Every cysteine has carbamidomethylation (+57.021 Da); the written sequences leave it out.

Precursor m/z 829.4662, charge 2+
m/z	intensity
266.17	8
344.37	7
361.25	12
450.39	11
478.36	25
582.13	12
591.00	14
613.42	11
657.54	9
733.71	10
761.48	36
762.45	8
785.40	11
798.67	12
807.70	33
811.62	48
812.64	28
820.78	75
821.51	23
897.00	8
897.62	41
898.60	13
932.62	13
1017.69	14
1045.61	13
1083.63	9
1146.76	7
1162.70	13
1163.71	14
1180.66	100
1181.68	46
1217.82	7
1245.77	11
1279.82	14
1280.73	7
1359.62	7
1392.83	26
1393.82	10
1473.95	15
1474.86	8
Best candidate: VR[+10.0083]LVPGEGNITVNNR[+10.0083] (99%)
Elemental formula: C57[13C]12H120N16[15N]8O22
Calculated mass: 1656.9174 Da
Precursor mass error: +0.2 ppm
Explained intensity: 74%
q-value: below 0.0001
From protein: Small ribosomal subunit protein uS9 (rpsI, A6QJ59)
Residues: 19-33
Stretches of unproven order: V1-R2, G6-E7, G8-N9
Fragment ions: 613.42 y5, 897.62 y8, 1083.63 y10, 1180.66 y11, 591.00 y11(2+), 1279.82 y12, 1392.83 y13, 266.17 b2, 478.36 b4, 761.48 b7, 932.62 b9, 1045.61 b10, 1146.76 b11, 1245.77 b12, 1473.95 b14, 1162.70 y11-H2O, 1163.71 y11-NH3, 361.25 b3-H2O, 450.39 a4, 1017.69 a10, 1217.82 a12, 820.78 precursor-H2O(2+), 762.45 b7 13C, 898.60 y8 13C, 1181.68 y11 13C, 1280.73 y12 13C, 1393.82 y13 13C, 1474.86 b14 13C

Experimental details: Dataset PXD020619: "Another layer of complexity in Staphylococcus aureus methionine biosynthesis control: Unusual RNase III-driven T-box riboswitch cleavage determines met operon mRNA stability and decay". Source organism: Staphylococcus aureus subsp. aureus str. Newman. Sample details: strain: Newman; material: cells; medium: chemically defined medium without methionine; treatment: methionine addition after methionine deprivation; dose: 10 mM methionine. Protein cleavage by trypsin. The fragment scans are low resolution (about ±0.5 m/z).